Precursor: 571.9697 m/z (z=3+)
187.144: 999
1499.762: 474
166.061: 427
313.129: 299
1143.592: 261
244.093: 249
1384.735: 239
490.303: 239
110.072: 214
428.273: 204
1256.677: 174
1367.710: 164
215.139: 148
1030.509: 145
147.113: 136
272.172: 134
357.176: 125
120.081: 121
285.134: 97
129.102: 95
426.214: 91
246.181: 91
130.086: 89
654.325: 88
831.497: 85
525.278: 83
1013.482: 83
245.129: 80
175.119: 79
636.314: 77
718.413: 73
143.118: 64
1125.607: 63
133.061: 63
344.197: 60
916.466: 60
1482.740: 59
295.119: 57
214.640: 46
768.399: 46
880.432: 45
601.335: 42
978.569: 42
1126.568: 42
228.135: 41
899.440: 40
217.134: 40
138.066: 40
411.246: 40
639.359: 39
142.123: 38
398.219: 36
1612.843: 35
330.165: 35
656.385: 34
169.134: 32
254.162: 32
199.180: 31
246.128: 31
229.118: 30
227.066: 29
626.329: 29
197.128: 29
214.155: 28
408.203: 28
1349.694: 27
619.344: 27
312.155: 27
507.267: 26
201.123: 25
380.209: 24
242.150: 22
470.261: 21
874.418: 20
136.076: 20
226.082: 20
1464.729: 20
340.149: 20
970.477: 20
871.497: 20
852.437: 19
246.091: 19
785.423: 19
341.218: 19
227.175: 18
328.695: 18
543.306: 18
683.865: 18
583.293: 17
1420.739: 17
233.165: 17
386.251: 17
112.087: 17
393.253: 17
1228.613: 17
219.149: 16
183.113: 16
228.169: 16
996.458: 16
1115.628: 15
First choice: TLDQLLNMEIDRPR (prob. 99%)
Chemical formula: C72H124N22O24S | Theoretical neutral mass: 1712.8880 Da | Share of listed intensity explained: 55% | Bonds covered: 12 of 13 | Protein: Pentatricopeptide repeat-containing protein 2, mitochondrial-like (LOC118265653, A0A2H1VPG8) | Order not shown by the fragments: I10-D11
What each peak is: [(112.087, "R-NH3 immonium"), (175.119, "y1"), (187.144, "a2"), (197.128, "b2-H2O"), (199.180, "int. LL-CO"), (201.123, "int. LD-CO"), (214.155, "int. QL-CO"), (214.640, "y3^2+"), (215.139, "b2"), (227.175, "int. LL"), (228.135, "int. LN"), (229.118, "int. LD"), (242.150, "int. QL"), (244.093, "int. DQ"), (246.091, "int. NM"), (254.162, "y2-H2O"), (272.172, "y2"), (312.155, "b3-H2O"), (328.695, "y5^2+"), (330.165, "b3"), (341.218, "int. LLN"), (357.176, "int. LDQ"), (411.246, "y3-NH3"), (428.273, "y3"), (470.261, "int. LDQL"), (639.359, "y5-NH3"), (656.385, "y5"), (683.865, "y11-H2O^2+"), (768.399, "y6-NH3"), (785.423, "y6"), (899.440, "y7-NH3"), (916.466, "y7"), (1013.482, "y8-NH3"), (1030.509, "y8"), (1126.568, "y9-NH3"), (1143.592, "y9"), (1256.677, "y10"), (1367.710, "y11-NH3"), (1384.735, "y11"), (1482.740, "y12-NH3"), (1499.762, "y12"), (1612.843, "y13")]

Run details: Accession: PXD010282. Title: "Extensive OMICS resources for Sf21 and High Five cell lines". Species listed for the study: Spodoptera frugiperda and Trichoplusia ni. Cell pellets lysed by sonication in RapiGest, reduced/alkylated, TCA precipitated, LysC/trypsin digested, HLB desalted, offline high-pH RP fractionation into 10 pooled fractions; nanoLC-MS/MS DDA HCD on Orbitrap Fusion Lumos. Sample details: strain: Sf21; material: cells; extract: tryptic peptides, high pH reversed-phase prefractionated; method: MaxQuant Andromeda peak list, HCD FTMS. The proteins had been digested by trypsin. Peaks come from MaxQuant's processed lists, in which most multiply charged fragments are given as 1+.